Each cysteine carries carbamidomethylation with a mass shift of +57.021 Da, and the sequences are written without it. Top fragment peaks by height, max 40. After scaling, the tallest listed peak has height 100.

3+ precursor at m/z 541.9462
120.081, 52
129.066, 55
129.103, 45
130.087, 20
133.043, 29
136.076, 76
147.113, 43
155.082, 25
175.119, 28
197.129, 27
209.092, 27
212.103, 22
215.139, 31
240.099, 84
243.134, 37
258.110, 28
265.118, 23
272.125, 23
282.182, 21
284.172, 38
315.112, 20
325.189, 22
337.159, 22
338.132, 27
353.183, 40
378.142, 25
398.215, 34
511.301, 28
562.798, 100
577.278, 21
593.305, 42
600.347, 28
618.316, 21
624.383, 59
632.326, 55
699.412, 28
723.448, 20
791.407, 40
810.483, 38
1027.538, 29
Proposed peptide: EQLEPGCSVLLNHK [near certain]
Elemental formula: C69H114N20O23S
Mass error: +5.0 ppm
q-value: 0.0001
Measured neutral mass: 1622.817 Da
Order taken from the database: E1-Q2, L3-E4, G6-C7
Annotated peaks:
y1 +K 147.113
y2 +H 284.172
y3 +N 398.215
y4 +L 511.301
y5 +L 624.383
y6 +V 723.448
y7 +S 810.483
y9 +GC 1027.538
y10^2 +P 562.798
b2 +EQ 258.110
y1-H2O 129.103
y1-NH3 130.087
y11-H2O^2 618.316
b2-H2O 240.099
b3-H2O 353.183
PG internal 155.082
LE-CO internal 215.139
LE internal 243.134
PGC internal 315.112
imm(C(cam)) 133.043

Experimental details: Enzyme used for proteolysis: trypsin. Fragmentation technique: HCD.